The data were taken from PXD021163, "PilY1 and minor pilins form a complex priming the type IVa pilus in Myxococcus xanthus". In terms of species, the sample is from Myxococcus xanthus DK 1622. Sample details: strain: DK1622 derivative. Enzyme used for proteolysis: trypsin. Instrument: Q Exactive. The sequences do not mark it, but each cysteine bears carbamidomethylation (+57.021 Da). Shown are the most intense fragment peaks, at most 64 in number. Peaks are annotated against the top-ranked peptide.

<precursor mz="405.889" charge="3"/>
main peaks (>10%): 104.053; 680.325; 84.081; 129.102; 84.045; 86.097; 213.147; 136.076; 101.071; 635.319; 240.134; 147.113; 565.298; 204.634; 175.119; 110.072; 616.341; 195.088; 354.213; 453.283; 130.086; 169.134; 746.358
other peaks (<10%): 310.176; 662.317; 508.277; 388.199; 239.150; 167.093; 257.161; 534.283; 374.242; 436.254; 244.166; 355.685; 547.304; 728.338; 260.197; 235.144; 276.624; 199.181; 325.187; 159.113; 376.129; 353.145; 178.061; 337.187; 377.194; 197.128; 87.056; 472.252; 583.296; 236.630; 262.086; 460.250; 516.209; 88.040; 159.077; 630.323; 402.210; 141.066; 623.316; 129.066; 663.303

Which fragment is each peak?
147.113 (y1 +K) | 260.197 (y2 +L) | 374.242 (y3 +N) | 635.319 (y5 +TC) | 257.161 (b2 +KQ) | 354.213 (b3 +P) | 453.283 (b4 +V) | 129.102 (y1-H2O) | 130.086 (y1-NH3) | 239.150 (b2-H2O) | 240.134 (b2-NH3) | 337.187 (b3-NH3) | 436.254 (b4-NH3) | 325.187 (int(QPV)) | 376.129 (int(TCN)) | 84.045 (Q-NH3 immonium) | 84.081 (K-NH3 immonium) | 86.097 (L/I immonium) | 87.056 (N immonium) | 101.071 (Q immonium)

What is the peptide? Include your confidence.
KQPVQTCNLK (99%)

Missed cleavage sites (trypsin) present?
Missed cleavage count: 1; located after K1.

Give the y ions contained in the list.
y1, y2, y3 and y5.